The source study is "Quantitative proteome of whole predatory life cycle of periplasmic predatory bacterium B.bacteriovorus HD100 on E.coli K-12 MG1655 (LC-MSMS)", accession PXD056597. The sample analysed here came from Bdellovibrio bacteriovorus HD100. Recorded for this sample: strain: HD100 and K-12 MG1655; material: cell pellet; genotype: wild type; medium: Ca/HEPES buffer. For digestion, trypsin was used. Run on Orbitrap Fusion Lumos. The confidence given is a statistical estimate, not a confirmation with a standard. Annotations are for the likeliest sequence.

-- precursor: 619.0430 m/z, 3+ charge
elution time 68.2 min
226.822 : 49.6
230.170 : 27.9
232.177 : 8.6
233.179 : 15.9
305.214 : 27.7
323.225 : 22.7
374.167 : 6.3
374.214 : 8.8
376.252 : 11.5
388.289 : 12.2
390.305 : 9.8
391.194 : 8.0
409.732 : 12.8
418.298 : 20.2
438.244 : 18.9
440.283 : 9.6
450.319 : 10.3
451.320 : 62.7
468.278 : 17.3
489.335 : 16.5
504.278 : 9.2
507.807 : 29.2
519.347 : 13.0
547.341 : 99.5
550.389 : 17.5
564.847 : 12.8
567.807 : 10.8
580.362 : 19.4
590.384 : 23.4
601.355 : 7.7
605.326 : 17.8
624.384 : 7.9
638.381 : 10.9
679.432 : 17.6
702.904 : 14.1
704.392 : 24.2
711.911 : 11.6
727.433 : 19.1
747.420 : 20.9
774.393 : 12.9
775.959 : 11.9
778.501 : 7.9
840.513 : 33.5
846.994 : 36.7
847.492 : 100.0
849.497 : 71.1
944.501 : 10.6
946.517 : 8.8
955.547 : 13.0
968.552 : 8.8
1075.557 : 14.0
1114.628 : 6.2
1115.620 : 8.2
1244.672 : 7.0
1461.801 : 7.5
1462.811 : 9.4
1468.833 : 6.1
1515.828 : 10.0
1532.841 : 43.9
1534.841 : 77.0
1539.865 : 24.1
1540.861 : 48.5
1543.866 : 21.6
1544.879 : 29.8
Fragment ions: [(305.214, "intact tag"), (440.283, "a1"), (451.320, "y1"), (468.278, "b1"), (564.847, "b4^2+"), (580.362, "y2"), (638.381, "b5^2+"), (702.904, "b6^2+"), (727.433, "y3"), (840.513, "y4"), (955.547, "y5")]
What it could be:
1) [TMTpro]-YK[TMTpro]DLFEK[TMTpro] | 0.99
Mods: a TMTpro tag on the N-terminus, a TMTpro tag on K2 and a TMTpro tag on K7
Elemental formula: C69[13C]21H142N12[15N]6O22
Theoretical neutral mass: 1854.1073 Da
Error: -0.1 ppm
Bond coverage: 6 of 6
Neutral mass: 1854.107 Da
Probably co-isolated: [TMTpro]-ALEEAGAEVEVK[TMTpro]/3 at m/z 618.36, with b2 489.335, y2 550.389, y3 679.432, b4 747.420, y4 778.501, b7 946.517, b8 1075.557